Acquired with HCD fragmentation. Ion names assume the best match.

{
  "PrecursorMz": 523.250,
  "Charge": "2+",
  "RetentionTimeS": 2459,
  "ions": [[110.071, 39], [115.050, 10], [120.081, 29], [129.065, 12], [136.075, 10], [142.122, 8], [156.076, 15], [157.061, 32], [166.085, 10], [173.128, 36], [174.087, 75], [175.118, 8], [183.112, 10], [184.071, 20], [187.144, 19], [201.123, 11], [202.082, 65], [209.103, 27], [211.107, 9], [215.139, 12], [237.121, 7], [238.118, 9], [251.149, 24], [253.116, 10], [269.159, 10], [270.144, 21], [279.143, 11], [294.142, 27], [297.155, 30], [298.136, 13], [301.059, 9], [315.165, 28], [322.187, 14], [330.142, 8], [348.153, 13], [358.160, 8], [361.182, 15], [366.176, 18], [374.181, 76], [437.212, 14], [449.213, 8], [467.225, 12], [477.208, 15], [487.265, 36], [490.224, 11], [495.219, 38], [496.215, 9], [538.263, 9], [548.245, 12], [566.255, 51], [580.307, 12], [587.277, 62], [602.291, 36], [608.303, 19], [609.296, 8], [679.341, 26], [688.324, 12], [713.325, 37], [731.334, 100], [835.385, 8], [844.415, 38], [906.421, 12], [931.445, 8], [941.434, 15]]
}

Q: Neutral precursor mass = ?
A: 1044.485 Da. Working: subtract the proton mass 1.00728 from the m/z, then multiply by 2.

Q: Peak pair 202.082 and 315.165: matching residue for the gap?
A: They sit 113.083 apart, and that matches leucine or isoleucine (L/I) (residue mass 113.084).

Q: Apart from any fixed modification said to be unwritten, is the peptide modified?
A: Nope.

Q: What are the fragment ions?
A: 166.085 y1+, 237.121 y2+, 374.181 y3+, 487.265 y4+, 602.291 y5+, 731.334 y6+, 844.415 y7+, 931.445 y8+, 202.082 b2+, 315.165 b3+, 713.325 y6-H2O+, 184.071 b2-H2O+, 297.155 b3-H2O+, 298.136 b3-NH3+, 174.087 a2+, 173.128 internal-SI-CO, 183.112 internal-SI-H2O, 201.123 internal-SI, 209.103 internal-HA, 251.149 internal-IH, 322.187 internal-IHA, 358.160 internal-IED, 366.176 internal-DIH, 437.212 internal-DIHA, 495.219 internal-EDIH, 110.071 imm(H), 120.081 imm(F)

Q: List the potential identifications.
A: NSIEDIHAF
Confidence: very strong, 99%

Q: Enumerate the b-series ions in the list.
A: b2 and b3.

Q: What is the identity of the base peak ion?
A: m/z 731.334 is labelled y6+, which refers to the last 6 residues (EDIHAF), charge 1+.